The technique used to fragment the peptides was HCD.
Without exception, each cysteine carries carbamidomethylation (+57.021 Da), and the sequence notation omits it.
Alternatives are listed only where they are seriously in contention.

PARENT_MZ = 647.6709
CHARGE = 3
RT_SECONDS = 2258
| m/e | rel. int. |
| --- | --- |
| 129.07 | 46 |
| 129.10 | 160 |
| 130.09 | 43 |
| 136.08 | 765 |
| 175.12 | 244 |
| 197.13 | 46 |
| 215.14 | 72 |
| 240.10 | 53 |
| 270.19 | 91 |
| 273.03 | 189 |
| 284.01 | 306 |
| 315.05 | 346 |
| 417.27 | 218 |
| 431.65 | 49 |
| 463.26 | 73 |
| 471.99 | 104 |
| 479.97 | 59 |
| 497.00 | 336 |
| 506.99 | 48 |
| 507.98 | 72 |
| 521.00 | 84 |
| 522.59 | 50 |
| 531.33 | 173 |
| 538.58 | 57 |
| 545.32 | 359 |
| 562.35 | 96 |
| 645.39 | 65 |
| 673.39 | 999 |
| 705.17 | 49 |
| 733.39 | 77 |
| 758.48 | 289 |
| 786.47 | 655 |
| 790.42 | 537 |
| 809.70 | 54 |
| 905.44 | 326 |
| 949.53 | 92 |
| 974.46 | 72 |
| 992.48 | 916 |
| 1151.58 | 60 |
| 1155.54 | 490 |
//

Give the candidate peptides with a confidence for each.
RLFQQIYSDGSDEVKR
Probability: 99%
Next best: none close

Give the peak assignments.
136.08 (Imm-Y), 175.12 (y1), 270.19 (b2), 417.27 (b3), 531.33 (y4), 545.32 (b4), 645.39 (a5), 673.39 (b5), 733.39 (y6), 758.48 (a6), 786.47 (b6), 790.42 (y7), 905.44 (y8), 949.53 (b7), 974.46 (y9-18), 992.48 (y9), 1151.58 (b9), 1155.54 (y10)

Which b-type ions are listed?
b2, b3, b4, b5, b6, b7 and b9.

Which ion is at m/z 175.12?
m/z 175.12: y1, the last residue (R), charge 1+.